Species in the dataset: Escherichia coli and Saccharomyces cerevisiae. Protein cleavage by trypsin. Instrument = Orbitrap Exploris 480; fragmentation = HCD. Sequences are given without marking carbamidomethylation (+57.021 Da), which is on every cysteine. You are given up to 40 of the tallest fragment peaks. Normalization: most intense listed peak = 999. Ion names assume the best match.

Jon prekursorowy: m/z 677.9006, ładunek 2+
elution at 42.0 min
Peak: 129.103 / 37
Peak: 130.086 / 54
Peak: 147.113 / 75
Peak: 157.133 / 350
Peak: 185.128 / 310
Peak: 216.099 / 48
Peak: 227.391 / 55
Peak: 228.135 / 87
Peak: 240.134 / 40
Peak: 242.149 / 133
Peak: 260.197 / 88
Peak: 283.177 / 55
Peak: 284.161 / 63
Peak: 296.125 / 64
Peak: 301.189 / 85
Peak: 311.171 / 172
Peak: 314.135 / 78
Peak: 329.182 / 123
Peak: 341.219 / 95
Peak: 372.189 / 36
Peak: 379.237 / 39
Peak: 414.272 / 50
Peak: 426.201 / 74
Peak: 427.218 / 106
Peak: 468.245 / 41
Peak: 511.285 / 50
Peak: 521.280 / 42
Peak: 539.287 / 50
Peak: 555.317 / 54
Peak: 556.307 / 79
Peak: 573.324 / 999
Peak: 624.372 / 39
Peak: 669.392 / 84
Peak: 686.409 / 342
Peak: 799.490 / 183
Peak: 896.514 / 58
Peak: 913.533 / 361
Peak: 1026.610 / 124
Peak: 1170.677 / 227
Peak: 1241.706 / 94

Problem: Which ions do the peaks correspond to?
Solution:
- y1-H2O, 129.103
- y1-NH3, 130.086
- y1, 147.113
- a2, 157.133
- b2, 185.128
- internal AGS, 216.099
- internal IN, 228.135
- b3, 242.149
- y2, 260.197
- internal PSE-H2O, 296.125
- a4, 301.189
- b4-H2O, 311.171
- internal PSE, 314.135
- b4, 329.182
- internal INL, 341.219
- internal GSIN, 372.189
- internal LPSE, 427.218
- b6-NH3, 539.287
- y5-H2O, 555.317
- b6, 556.307
- y5, 573.324
- b7, 669.392
- y6, 686.409
- y7, 799.490
- y8-NH3, 896.514
- y8, 913.533
- y9, 1026.610
- y11, 1170.677
- y12, 1241.706

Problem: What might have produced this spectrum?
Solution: IAGSINLLPSEIK
Conf.: near certain
Runners-up: none found

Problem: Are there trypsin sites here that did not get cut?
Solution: Count: 0.

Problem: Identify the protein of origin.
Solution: Uncharacterized protein YibN (yibN, P0AG29, Escherichia coli), residues 70 to 82.